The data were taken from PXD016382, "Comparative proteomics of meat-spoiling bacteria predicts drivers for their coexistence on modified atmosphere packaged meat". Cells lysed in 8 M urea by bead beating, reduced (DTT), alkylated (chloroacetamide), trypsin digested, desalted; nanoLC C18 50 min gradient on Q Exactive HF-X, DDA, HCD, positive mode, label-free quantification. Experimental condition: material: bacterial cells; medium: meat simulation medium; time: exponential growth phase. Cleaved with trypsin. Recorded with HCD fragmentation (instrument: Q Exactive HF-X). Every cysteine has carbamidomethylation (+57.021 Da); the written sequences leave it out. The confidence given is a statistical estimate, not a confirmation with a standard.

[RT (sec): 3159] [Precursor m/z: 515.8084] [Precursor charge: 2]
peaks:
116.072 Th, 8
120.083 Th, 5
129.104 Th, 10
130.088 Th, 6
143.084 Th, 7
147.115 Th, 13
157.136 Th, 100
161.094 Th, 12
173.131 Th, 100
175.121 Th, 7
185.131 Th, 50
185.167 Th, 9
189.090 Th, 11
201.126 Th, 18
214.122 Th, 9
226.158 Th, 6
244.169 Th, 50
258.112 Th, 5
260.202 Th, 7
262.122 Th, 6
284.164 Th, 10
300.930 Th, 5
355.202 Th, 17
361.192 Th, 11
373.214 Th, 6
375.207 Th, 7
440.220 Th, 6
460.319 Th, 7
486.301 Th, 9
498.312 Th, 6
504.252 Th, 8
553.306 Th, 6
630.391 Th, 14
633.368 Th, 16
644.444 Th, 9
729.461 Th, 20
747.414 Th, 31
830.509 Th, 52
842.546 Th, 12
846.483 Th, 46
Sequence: AIVNFLEPK (confidence 0.99)
Mods: none
Formula: C49H79N11O13
Calculated mass: 1029.5859 Da
Precursor error: +15.9 ppm
Bonds covered: 7 of 8
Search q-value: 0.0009
Protein match: Heavy metal translocating P-type ATPase (RAK27_01785, A0AAW9K223)
Position in protein: 364-372
Taxon: Carnobacterium maltaromaticum
Precursor neutral mass: 1029.602 Da
Assigned peaks: 157.14 a2 | 244.17 y2 | 185.13 b2 | 846.48 y7 | 747.41 y6 | 355.20 y3-H2O | 633.37 y5 | 147.12 y1 | 361.19 VNF internal | 129.10 y1-H2O | 214.12 VN internal | 486.30 y4 | 504.25 NFLE internal | 375.21 NFL internal | 373.21 y3 | 226.16 y2-H2O | 262.12 NF internal | 130.09 y1-NH3 | 120.08 Imm-F